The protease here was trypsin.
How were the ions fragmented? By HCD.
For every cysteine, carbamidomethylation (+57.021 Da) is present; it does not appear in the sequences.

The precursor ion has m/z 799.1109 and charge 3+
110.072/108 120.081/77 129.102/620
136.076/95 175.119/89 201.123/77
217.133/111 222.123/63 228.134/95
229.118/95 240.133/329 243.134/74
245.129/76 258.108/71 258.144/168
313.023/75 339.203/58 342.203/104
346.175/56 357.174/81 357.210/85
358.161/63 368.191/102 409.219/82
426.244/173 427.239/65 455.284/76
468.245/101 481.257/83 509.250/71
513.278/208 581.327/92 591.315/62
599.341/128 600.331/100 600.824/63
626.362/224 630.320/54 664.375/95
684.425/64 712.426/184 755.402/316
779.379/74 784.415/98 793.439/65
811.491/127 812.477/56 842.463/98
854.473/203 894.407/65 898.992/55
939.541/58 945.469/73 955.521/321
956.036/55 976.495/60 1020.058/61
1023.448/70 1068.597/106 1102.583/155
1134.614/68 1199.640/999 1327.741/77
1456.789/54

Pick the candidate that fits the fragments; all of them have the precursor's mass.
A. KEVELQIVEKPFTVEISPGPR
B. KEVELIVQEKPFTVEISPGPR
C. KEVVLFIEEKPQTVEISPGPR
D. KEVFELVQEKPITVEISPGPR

Option B.

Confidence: very high, 99%
Peak identities: 120.081 [Imm-F], 175.119 [y1], 201.123 [int TV], 217.133 [int PF-CO], 228.134 [int VQ], 229.118 [int EV], 240.133 [b2-H2O], 243.134 [int EL], 245.129 [int PF], 258.108 [int QE], 258.144 [b2], 339.203 [b3-H2O], 342.203 [int VEL], 346.175 [int PFT], 357.174 [int VQE], 357.210 [b3], 358.161 [int EVE], 409.219 [y4-NH3], 426.244 [y4], 455.284 [int VELI], 468.245 [b4-H2O], 513.278 [y5], 581.327 [b5-H2O], 591.315 [y11-H2O++], 599.341 [b5], 600.331 [y11++], 626.362 [y6], 664.375 [y12++], 684.425 [a6], 712.426 [b6], 755.402 [y7], 784.415 [y14-NH3++], 793.439 [p-NH3+++], 811.491 [b7], 842.463 [y15++], 854.473 [y8], 898.992 [y16++], 939.541 [b8], 955.521 [y9], 1020.058 [y18++], 1068.597 [b9], 1102.583 [y10], 1199.640 [y11], 1327.741 [y12], 1456.789 [y13]